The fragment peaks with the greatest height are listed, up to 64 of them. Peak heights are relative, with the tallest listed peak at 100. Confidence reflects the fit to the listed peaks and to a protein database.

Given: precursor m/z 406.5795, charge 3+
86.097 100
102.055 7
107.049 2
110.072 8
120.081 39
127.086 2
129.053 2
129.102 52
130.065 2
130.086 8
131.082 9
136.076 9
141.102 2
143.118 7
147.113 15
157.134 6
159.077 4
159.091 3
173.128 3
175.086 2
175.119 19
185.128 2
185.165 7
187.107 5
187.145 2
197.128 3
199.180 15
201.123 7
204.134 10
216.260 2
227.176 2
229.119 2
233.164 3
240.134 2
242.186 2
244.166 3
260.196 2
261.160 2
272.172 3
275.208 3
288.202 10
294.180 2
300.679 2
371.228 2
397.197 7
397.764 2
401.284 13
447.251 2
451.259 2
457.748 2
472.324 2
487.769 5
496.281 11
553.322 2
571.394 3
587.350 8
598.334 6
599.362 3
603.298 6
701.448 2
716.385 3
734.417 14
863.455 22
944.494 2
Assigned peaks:
| m/z | ion |
|---|---|
| 86.097 | immonium L/I |
| 102.055 | immonium E |
| 120.081 | immonium F |
| 175.119 | y1 |
| 199.180 | a2 |
| 227.176 | b2 |
| 242.186 | int(IK) |
| 288.202 | y2 |
| 294.180 | y5²⁺ |
| 371.228 | int(IKE) |
| 401.284 | y3 |
| 487.769 | y8-NH3²⁺ |
| 496.281 | y8²⁺ |
| 587.350 | y5 |
| 734.417 | y6 |
| 863.455 | y7 |
Peptide matches:
- IIKEFGELIR - 0.99
Formula: C57H96N14O15; Error: -1.1 ppm; Explained intensity: 53%; Protein match: Geranylgeranyl transferase type-2 subunit alpha (A0A7M7GFH1); Protein positions: 380-389; Neutral mass: 1216.717 Da

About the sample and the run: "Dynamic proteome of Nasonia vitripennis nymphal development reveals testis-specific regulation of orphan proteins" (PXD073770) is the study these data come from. This one is from Nasonia vitripennis. Proteomic profiling of heads, legs and testes of Nasonia vitripennis males across four successive pupal stages (white, red-eyed white, bicolor, black nymph), with a focus on testis differentiation. Each tissue and stage was sampled as three independent pools of 64 wasps. Proteolytic enzyme: trypsin. The instrument was Q Exactive HF.